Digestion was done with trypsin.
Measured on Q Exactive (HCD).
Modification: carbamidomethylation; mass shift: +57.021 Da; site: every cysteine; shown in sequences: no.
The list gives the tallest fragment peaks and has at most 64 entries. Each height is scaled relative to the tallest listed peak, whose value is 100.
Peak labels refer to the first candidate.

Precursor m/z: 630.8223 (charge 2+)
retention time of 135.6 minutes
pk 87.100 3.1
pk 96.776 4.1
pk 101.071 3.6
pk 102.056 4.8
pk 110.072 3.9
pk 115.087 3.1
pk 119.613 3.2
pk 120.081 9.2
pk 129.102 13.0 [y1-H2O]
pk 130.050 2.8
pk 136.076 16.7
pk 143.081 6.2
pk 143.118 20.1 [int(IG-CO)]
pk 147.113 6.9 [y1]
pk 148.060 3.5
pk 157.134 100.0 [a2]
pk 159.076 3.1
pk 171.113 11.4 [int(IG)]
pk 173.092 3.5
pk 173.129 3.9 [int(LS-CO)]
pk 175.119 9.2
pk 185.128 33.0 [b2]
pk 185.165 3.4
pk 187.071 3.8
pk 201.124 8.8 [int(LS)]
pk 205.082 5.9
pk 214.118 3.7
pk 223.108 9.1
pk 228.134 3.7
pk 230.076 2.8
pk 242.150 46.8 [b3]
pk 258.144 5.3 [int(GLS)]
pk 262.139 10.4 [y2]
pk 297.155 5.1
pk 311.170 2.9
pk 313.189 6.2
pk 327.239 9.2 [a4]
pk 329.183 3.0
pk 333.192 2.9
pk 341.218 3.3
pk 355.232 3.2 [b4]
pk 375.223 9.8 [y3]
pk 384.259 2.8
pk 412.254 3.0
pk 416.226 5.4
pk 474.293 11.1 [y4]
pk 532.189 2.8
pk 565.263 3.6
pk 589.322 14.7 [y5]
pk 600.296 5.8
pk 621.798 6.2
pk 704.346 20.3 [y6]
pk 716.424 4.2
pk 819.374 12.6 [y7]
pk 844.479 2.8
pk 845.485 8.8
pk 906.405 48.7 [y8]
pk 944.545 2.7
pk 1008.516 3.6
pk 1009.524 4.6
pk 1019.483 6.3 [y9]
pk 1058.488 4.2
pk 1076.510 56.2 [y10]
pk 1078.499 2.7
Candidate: AIGLSDN(deam)DVLDK
Confidence: 99%
Other candidates: none
Modified residues: deamidation on N7
Formula: C53H89N13O22
Calculated mass: 1259.6245 Da
Precursor error: +4.4 ppm
Explained intensity: 69%
Bond coverage: 10 of 11
Neutral mass: 1259.630 Da
Residues whose order the peaks leave open: A1-I2